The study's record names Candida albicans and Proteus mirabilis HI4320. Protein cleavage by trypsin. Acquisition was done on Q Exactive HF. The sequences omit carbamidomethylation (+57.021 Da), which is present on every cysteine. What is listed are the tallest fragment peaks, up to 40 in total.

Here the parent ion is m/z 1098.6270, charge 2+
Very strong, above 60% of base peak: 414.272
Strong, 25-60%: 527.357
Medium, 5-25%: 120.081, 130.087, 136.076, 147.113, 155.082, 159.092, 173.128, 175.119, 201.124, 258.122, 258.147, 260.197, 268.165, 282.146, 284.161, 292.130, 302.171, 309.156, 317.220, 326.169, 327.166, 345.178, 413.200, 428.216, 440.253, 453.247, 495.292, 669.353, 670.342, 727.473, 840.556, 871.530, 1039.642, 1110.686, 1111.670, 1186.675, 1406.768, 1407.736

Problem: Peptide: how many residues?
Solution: Peptide length = 22 residues.

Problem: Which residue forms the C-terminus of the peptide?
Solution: K, that is, lysine.

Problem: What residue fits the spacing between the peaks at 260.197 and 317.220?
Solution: A residue mass of 57.021, that of glycine (G), matches the observed gap of 57.023.

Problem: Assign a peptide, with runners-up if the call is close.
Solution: SGISLTELDGLAAQISILPGIK
Confidence: 99%

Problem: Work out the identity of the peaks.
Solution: 414.272 [y4], 527.357 [y5], 327.166 [b4-H2O], 155.082 [int. PG], 268.165 [int. LPG], 201.124 [int. IS], 345.178 [b4], 670.342 [b7-H2O], 727.473 [y7], 173.128 [int. IS-CO], 1110.686 [y11], 284.161 [int. SLT-H2O], 258.147 [b3], 130.087 [y1-NH3], 317.220 [y3], 260.197 [y2], 840.556 [y8], 147.113 [y1], 302.171 [int. SLT], 440.253 [b5-H2O]

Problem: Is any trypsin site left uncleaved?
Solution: Zero.

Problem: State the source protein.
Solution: Pyridoxal phosphate homeostasis protein (PMI0336, B4EUR8, Proteus mirabilis), residues 136 to 157.